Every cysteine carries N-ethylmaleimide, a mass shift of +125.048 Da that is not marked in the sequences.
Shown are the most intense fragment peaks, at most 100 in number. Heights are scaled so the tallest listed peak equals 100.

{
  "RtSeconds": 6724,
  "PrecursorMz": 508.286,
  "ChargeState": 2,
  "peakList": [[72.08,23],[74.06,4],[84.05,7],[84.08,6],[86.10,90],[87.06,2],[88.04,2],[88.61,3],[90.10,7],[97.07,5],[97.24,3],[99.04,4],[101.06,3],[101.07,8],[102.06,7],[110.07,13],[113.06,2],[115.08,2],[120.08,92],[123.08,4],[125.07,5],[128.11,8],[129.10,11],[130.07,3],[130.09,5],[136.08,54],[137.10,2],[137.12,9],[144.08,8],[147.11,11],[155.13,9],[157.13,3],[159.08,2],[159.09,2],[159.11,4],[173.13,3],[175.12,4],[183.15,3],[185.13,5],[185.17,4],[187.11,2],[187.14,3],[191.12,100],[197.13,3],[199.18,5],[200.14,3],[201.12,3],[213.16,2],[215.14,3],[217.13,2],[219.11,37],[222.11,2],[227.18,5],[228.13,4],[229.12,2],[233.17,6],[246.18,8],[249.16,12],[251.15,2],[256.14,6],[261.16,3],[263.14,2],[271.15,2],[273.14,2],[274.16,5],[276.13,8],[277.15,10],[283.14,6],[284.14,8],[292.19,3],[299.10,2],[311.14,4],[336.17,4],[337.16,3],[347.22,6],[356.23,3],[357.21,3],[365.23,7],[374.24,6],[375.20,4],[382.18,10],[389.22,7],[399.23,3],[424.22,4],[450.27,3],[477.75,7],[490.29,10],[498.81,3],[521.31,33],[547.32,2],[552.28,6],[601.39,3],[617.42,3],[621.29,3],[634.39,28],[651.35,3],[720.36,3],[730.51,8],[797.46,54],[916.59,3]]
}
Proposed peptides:
  AFYLFQVK	near certain
PTMs: none | Cleavages seen: 6 of 7 | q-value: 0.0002 | Protein: DNA-directed RNA polymerase III subunit RPC3 (Polr3C, Q9VG60) | Position in protein: 401-408
Ion assignments:
191.12	a2
120.08	imm. F
86.10	imm. L/I
797.46	y6
136.08	imm. Y
219.11	b2
521.31	y4
634.39	y5
72.08	imm. V
249.16	internal-YL-CO
129.10	y1-H2O
147.11	y1
277.15	internal-YL
382.18	b3
246.18	y2
276.13	internal-FQ
101.07	imm. Q
389.22	internal-LFQ
84.05	imm. Q-NH3
84.08	imm. K-NH3
283.14	internal-FY-CO
552.28	internal-YLFQ
374.24	y3
130.09	y1-NH3
375.20	internal-FQV
424.22	internal-FYL
311.14	internal-FY
228.13	internal-QV
200.14	internal-QV-CO
399.23	y6²⁺
357.21	y3-NH3
356.23	y3-H2O
261.16	y4²⁺

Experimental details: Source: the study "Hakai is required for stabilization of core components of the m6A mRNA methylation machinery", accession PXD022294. The sample is from Drosophila melanogaster. Digestion was done with trypsin. Spectra were acquired by HCD fragmentation; the instrument was Q Exactive Plus.